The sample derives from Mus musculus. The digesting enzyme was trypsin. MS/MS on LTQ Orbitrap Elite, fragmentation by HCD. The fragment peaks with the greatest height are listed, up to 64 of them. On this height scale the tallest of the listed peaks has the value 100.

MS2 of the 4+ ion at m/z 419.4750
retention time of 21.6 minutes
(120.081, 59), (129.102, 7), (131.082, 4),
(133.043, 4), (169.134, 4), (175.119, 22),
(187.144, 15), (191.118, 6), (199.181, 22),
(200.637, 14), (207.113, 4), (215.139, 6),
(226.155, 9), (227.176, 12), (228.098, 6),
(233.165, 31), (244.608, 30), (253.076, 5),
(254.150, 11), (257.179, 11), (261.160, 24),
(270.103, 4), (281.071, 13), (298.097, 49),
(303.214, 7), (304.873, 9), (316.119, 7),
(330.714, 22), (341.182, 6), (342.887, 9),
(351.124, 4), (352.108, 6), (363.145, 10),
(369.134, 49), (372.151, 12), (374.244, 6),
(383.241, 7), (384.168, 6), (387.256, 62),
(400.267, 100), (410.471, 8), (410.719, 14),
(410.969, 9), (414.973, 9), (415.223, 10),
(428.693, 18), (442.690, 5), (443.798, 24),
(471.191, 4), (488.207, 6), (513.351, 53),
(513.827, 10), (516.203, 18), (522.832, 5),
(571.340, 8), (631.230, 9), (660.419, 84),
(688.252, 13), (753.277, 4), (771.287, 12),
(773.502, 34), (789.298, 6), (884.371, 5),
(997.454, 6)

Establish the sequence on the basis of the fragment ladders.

A neutral mass of 1673.871 Da follows from the precursor at m/z 419.4750 with charge 4+.

y-ion ladder, read starting at the C-terminus, from H2O plus a proton (19.018):
y1 175.119: +156.101 = R
y2 303.214: +128.095 = K
y3 400.267: +97.053 = P
y4 513.351: +113.084 = L/I
y5 660.419: +147.068 = F
y6 773.502: +113.083 = L/I
What is left from the last y ion to MH+: 901.38 = a stretch that the mass alone does not identify

b series (read from the N-terminus; start 1.007, a proton):
b2 298.097: +297.090 = a gap (could be C(+57.02) + H, in either order)
b3 369.134: +71.037 = A
b4 516.203: +147.069 = F
b5 631.230: +115.027 = D
b6 688.252: +57.022 = G
b7 789.298: +101.046 = T

Across the two ladders, b 789.298 to the complement of y 773.502: 113.09 = L/I

So far the sequence reads [gap 297.090]AFDGTLLFLPKR, with masses in place of the unread parts. Read L as L or I.

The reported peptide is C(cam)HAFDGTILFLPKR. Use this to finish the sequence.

C(cam)H accounts for the 297.090 gap (calc. 297.090).
The whole peptide comes to 1673.871 Da, against 1673.871 measured.

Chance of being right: 0.99
Peaks accounted for:
  175.119 y1
  303.214 y2
  400.267 y3
  200.637 y3++
  513.351 y4
  257.179 y4++
  660.419 y5
  330.714 y5++
  773.502 y6
  387.256 y6++
  443.798 y7++
  522.832 y9++
  298.097 b2
  369.134 b3
  516.203 b4
  631.230 b5
  316.119 b5++
  688.252 b6
  789.298 b7
  383.241 y3-NH3
  513.827 y9-H2O++
  571.340 y10-H2O++
  351.124 b3-H2O
  771.287 b7-H2O
  884.371 b8-H2O
  442.690 b8-H2O++
  997.454 b9-H2O
  133.043 a1
  270.103 a2
  488.207 a4
  414.973 parent-H2O++++
  415.223 parent-NH3++++
  187.144 int(TI-CO)
  199.181 int(IL-CO)
  215.139 int(TI)
  226.155 int(PK)
  227.176 int(IL)
  233.165 int(LF-CO)
  261.160 int(LF)
  374.244 int(ILF)
  120.081 F immonium